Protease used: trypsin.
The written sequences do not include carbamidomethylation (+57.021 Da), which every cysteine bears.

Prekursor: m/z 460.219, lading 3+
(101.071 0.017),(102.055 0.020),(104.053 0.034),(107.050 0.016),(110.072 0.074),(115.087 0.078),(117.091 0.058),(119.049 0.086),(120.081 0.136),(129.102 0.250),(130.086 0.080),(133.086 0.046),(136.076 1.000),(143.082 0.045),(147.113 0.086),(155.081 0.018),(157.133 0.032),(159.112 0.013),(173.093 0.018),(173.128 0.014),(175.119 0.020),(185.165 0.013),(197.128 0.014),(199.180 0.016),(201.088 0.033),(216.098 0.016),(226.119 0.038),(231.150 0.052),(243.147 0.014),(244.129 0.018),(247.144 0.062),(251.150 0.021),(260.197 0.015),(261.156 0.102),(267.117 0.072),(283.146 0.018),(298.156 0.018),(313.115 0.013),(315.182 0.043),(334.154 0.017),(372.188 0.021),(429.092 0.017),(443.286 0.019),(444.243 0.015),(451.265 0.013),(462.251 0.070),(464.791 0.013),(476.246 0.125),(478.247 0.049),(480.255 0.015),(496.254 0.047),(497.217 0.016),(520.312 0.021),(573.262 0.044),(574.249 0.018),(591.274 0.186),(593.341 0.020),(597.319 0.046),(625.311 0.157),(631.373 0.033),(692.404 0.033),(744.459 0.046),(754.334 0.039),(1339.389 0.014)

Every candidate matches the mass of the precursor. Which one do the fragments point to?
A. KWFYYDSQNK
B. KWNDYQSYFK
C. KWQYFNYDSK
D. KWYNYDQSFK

Choose A, KWFYYDSQNK.

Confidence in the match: 99%
Fragment matches:
ion	m/z
y1	147.113
y2	261.156
y4	476.246
y5	591.274
y6	754.334
b2	315.182
b3	462.251
b4	625.311
y1-H2O	129.102
y1-NH3	130.086
y2-H2O	243.147
y2-NH3	244.129
y3-NH3	372.188
y5-H2O	573.262
y5-NH3	574.249
b2-NH3	298.156
b3-H2O	444.243
a4	597.319
internal SQ	216.098
internal WF	334.154
internal WFY	497.217
imm Q	101.071
imm F	120.081
imm Y	136.076